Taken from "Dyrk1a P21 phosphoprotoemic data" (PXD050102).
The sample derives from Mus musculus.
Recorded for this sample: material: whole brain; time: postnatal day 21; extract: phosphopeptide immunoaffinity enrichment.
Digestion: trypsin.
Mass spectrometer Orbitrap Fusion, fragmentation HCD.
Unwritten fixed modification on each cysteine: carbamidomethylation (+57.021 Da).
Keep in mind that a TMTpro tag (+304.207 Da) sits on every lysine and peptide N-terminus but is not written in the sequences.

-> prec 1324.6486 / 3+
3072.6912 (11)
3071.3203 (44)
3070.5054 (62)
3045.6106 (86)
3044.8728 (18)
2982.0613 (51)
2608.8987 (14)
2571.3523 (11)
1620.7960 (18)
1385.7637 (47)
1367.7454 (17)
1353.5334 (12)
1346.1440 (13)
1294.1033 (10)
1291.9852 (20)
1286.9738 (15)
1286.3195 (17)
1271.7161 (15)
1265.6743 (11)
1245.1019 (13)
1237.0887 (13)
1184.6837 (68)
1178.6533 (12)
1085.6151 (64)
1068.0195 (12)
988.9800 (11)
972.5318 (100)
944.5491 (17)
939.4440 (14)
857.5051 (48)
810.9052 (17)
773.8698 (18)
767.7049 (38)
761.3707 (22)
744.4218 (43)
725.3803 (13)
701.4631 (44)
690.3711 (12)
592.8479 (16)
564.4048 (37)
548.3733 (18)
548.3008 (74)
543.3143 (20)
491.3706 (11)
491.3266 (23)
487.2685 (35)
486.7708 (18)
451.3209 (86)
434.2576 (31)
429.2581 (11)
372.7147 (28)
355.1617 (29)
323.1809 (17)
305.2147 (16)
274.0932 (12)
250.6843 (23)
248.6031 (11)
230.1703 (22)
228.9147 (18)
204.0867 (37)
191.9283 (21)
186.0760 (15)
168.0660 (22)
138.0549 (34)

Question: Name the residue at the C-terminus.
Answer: Lysine [K].

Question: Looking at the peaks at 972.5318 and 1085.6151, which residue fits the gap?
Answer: The residue mass of leucine or isoleucine (L/I) is 113.0841, which matches the gap of 113.0833.

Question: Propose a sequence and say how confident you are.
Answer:
#1 ENPVLDIVSNPEQSAVEQGDS(ph)NSSFNEHLK (prob. 90%)
#2 ENPVLDIVSNPEQSAVEQGDSNS(ph)SFNEHLK (prob. 10%)
The fragments leave the site open.

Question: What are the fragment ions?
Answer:
m/z 451.3209: y(1)
m/z 564.4048: y(2)
m/z 701.4631: y(3)
m/z 944.5491: y(5)
m/z 1178.6533: y(7)
m/z 1265.6743: y(8)
m/z 690.3711: y(9)^2
m/z 773.8698: y(10)^2
m/z 434.2576: b(1)
m/z 548.3008: b(2)
m/z 744.4218: b(4)
m/z 857.5051: b(5)
m/z 972.5318: b(6)
m/z 1085.6151: b(7)
m/z 1184.6837: b(8)
m/z 1271.7161: b(9)
m/z 1385.7637: b(10)
m/z 1620.7960: y(12)-H3PO4
m/z 810.9052: y(12)-H3PO4^2
m/z 939.4440: y(14)-H3PO4^2
m/z 988.9800: y(15)-H3PO4^2
m/z 1068.0195: y(17)-H3PO4^2
m/z 1245.1019: y(20)-H3PO4^2
m/z 1367.7454: b(10)-H2O
m/z 1291.9852: p-H3PO4^3
m/z 355.1617: int(PEQ)
m/z 305.2147: whole tag

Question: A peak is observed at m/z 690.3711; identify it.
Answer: m/z 690.3711 = y(9)^2; the last 9 residues (NSSFNEHLK), charge 2+.

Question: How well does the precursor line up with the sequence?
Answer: Calculated m/z 1324.6434 implies an error of +3.9 ppm.

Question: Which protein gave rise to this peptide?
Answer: TP53-binding protein 1 (Tp53bp1, P70399), residues 60 to 89; number of other genes with the same peptide: 1.